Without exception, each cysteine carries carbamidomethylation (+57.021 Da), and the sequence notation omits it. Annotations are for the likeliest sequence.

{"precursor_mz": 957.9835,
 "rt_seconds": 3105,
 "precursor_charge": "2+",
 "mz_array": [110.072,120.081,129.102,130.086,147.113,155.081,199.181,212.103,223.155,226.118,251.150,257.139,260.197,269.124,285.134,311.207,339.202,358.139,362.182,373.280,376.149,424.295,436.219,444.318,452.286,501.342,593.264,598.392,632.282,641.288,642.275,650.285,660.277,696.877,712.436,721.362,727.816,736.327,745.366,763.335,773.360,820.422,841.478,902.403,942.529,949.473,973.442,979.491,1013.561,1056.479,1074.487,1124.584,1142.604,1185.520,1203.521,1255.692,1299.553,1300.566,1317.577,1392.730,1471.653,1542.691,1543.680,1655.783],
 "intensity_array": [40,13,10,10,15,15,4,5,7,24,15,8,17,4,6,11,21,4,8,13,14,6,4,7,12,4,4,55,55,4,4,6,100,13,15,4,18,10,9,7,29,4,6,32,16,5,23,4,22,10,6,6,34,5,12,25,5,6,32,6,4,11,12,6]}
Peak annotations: 147.113: y1, 260.197: y2, 373.280: y3, 444.318: y4, 501.342: y5, 598.392: y6, 712.436: y7, 841.478: y8, 942.529: y9, 1013.561: y10, 1142.604: y11, 1255.692: y12, 696.877: y13²⁺, 376.149: b3, 660.277: b5, 773.360: b6, 902.403: b7, 973.442: b8, 1074.487: b9, 1203.521: b10, 1317.577: b11, 1471.653: b13, 736.327: b13²⁺, 1542.691: b14, 129.102: y1-H2O, 130.086: y1-NH3, 1124.584: y11-H2O, 358.139: b3-H2O, 1056.479: b9-H2O, 1185.520: b10-H2O, 593.264: b10-H2O²⁺, 1299.553: b11-H2O, 650.285: b11-H2O²⁺, 727.816: b13-NH3²⁺, 763.335: b14-NH3²⁺, 632.282: a5, 745.366: a6, 949.473: parent-NH3²⁺, 155.081: internal PG, 212.103: internal NP, 223.155: internal HL-CO, 226.118: internal PGA, 251.150: internal HL, 257.139: internal FH-CO, 269.124: internal NPG, 285.134: internal FH, 339.202: internal PGAL, 452.286: internal PGALI, 110.072: immonium H, 120.081: immonium F, 1300.566: b11-H2O+i
Sequences that fit:
- [-17.0265]-QYTFHLEATENPGALIK [0.99]
Modified residues: cyclisation to pyroglutamate on the N-terminus
Precursor error: +0.1 ppm
Explained intensity: 92%
Protein match: Ribulose-phosphate 3-epimerase (RPE, Q96AT9)
Protein positions: 90-106
Protein's organism: Homo sapiens
Observed mass: 1913.952 Da
Residues whose order the peaks leave open: Q1-T3

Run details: The sample analysed here came from Homo sapiens. Tandem mass spectra were obtained by HCD.